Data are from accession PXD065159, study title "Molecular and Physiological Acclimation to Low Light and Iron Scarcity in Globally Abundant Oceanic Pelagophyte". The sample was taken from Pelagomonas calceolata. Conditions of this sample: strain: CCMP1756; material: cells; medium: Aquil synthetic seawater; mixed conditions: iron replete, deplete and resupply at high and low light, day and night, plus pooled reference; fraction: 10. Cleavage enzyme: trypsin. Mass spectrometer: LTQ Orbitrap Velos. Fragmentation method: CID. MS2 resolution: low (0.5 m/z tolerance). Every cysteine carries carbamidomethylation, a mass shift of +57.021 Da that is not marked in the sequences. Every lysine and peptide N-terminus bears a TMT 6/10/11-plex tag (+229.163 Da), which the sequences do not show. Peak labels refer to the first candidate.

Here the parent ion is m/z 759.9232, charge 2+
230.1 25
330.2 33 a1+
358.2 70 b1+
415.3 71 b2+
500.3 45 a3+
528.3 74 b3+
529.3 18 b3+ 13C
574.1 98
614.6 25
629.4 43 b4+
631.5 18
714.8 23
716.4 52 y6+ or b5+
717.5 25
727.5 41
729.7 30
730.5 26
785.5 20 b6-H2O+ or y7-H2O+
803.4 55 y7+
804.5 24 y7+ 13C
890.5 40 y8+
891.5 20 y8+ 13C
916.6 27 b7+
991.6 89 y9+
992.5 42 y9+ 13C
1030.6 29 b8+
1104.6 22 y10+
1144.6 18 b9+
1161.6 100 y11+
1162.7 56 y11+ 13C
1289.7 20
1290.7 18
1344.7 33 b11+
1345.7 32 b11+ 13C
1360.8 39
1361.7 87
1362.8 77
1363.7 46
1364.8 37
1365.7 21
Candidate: QGITSSLNNTVR (0.99)
Modifications: only the fixed ones
Monoisotopic mass: 1517.8365 Da
Precursor error: -3.0 ppm
Share of listed intensity explained: 61%
Bond coverage: 9 of 11
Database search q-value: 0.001
Species: Pelagomonas calceolata
Precursor neutral mass: 1517.832 Da
Residues the ladder does not order: S6-L7, T10-V11